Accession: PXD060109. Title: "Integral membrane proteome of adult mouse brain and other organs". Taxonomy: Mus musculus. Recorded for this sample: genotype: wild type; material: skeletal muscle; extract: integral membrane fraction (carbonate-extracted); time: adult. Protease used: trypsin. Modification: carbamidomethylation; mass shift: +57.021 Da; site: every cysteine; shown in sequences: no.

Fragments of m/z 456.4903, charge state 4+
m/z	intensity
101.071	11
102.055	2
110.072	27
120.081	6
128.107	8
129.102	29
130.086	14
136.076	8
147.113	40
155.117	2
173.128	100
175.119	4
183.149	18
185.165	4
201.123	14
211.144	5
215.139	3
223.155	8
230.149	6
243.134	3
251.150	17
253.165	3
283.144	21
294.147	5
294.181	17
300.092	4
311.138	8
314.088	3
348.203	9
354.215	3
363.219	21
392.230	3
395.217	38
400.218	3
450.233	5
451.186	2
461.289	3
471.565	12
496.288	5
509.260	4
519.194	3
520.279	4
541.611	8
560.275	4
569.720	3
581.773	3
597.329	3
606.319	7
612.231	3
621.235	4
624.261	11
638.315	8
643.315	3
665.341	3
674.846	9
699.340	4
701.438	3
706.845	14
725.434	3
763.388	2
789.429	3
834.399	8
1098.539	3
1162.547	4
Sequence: TVPLHLEEDIRPEM(+15.99)K [0.99]
Formula: C79H131N21O26S | Monoisotopic mass: 1821.9295 Da | Mass error: +1.4 ppm | Explained intensity: 72% | Bonds covered: 8 of 14 | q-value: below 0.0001 | Organism: Mus musculus | Observed mass: 1821.932 Da | Stretches of unproven order: T1-V2, E7-D9, I10-E13
Peak identities: imm. E (102.06), imm. H (110.07), y1-18 (129.10), y1-17 (130.09), y1 (147.11), a2 (173.13), internal PL-28 (183.15), b2 (201.12), internal PL (211.14), internal LE-28 (215.14), internal LH-28 (223.16), y2-64 (230.15), internal LE (243.13), internal LH (251.15), y2 (294.15), internal PLH (348.20), y6-64^2+ (363.22), y6^2+ (395.22), internal PLHL (461.29), y11^3+ (471.57), internal IRPE (496.29), y12^3+ (509.26), y13^3+ (541.61), y9^2+ (581.77), y10-64^2+ (606.32), y10^2+ (638.32), y11-64^2+ (674.85), y11^2+ (706.85), y6-64 (725.43), y12^2+ (763.39), y6 (789.43), y9-64 (1098.54), y9 (1162.55)